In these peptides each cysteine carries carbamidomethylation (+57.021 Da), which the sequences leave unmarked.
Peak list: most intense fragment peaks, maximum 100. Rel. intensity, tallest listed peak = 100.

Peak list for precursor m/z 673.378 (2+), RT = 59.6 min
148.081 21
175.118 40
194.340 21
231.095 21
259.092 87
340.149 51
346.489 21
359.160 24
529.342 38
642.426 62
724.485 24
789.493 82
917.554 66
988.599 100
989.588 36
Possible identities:
* EEVAQFLQLIR | secure
Monoisotopic mass: 1344.7402 Da
Explained intensity: 79%
Bond coverage: 7 of 10
Source protein: 4Fe-4S ferredoxin-type domain-containing protein (cid-1, Q09409)
Measured neutral mass: 1344.741 Da
Order taken from the database: Q8-I10
Annotated peaks: 988.599 is y(8), 259.092 is b(2), 789.493 is y(6), 917.554 is y(7), 642.426 is y(5), 340.149 is b(3)-H2O, 175.118 is y(1), 529.342 is y(4), 231.095 is a(2)

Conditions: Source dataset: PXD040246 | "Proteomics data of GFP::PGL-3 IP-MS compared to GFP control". The sample is from Caenorhabditis elegans. Immunoprecipitation-mass spectrometry was used to identify protein components of PGL granules in heat-stressed Caenorhabditis elegans embryos. GFP::PGL-3 was pulled down with GFP-Trap beads from extracts of embryos grown at 26 °C and compared with a GFP-only control pull-down. The peptides come from proteins digested with trypsin. Spectra were recorded on Orbitrap Exploris 480 using HCD fragmentation.